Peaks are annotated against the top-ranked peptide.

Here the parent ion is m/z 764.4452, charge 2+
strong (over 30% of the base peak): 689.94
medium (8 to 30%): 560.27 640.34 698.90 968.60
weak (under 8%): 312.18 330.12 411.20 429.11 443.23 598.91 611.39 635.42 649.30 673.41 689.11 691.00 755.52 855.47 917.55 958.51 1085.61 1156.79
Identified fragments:
ion	m/z
y5	560.27
y6 +L	673.41
y8 +PF	917.55
y10 +PA	1085.61
b3 +[TMT6plex]-AAA	443.23
b5 +PA	611.39
b7 +PF	855.47
b8 +L	968.60
precursor-H2O^2	755.52
Best match: [TMT6plex]-AAAPAPFLPMTVL (90%)
Chemical formula: C70[13C]4H119N14[15N]O17S
Calculated monoisotopic mass: 1526.8734 Da
Precursor mass error: +1.6 ppm
Share of listed intensity explained: 27%
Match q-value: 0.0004
Observed mass: 1526.876 Da

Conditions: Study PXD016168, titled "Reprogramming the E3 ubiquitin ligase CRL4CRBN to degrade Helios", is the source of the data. Organism(s): Homo sapiens. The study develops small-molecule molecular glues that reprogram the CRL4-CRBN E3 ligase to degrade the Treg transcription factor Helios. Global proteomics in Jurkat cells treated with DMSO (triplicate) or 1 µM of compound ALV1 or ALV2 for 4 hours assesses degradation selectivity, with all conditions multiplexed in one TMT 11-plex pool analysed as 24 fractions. Recorded for this sample: run type: fraction series; strain: Jurkat; material: cells; health: T-cell acute lymphoblastic leukemia cell line; time: 4 hours; tmt channels: vehicle (DMSO) x3, ALV1 1 µM, ALV2 1 µM; fraction: 3. Cleaved with trypsin. Fragmentation was carried out by CID, with Orbitrap Fusion Lumos as the instrument. Low-resolution MS/MS; allow 0.5 m/z on fragment masses.